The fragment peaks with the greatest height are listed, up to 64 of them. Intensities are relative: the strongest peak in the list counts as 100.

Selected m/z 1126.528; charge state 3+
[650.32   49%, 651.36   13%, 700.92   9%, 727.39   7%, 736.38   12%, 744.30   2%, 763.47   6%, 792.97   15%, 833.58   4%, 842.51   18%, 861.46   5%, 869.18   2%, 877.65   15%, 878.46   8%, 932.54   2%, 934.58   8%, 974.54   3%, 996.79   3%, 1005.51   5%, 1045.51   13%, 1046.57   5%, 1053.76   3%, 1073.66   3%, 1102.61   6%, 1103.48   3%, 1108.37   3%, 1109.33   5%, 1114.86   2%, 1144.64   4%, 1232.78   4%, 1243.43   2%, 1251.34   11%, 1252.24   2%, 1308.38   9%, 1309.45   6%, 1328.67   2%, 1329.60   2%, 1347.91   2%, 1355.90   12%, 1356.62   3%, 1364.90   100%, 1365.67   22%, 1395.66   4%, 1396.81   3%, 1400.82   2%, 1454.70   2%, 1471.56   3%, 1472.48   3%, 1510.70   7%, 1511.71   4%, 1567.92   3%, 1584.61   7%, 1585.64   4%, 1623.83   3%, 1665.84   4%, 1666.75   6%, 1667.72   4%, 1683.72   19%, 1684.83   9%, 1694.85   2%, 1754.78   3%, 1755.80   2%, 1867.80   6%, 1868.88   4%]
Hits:
#1 QPNC[Propionamide]DDPETEEAALVAIDYINQNLPWGYK: 0.65
#2 another sequence or form: 0.35
Annotation:
650.32 y5
763.47 y6
1005.51 y8
1232.78 y10
1395.66 y11
1510.70 y12
1623.83 y13
1694.85 y14
744.30 b6
700.92 b12^2
1471.56 b13
736.38 b13^2
1584.61 b14
792.97 b14^2
1683.72 b15
842.51 b15^2
1754.78 b16
1867.80 b17
934.58 b17^2
1073.66 b19^2
1251.34 b22^2
1308.38 b23^2
1364.90 b24^2
1102.61 y9-17
1355.90 b24-18^2
877.65 y7 or b16^2
651.36 y5 isotope
1103.48 y9-17 isotope
1396.81 y11 isotope
1472.48 b13 isotope
1511.71 y12 isotope
1585.64 b14 isotope
1684.83 b15 isotope
1755.80 b16 isotope
1868.88 b17 isotope

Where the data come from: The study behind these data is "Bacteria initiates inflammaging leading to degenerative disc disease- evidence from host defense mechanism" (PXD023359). Source species: Homo sapiens. Sample conditions: clinical group: herniated disc. Protease: trypsin. Tandem mass spectra were obtained on LTQ Orbitrap Velos by means of CID fragmentation. Low-resolution MS/MS; allow 0.5 m/z on fragment masses.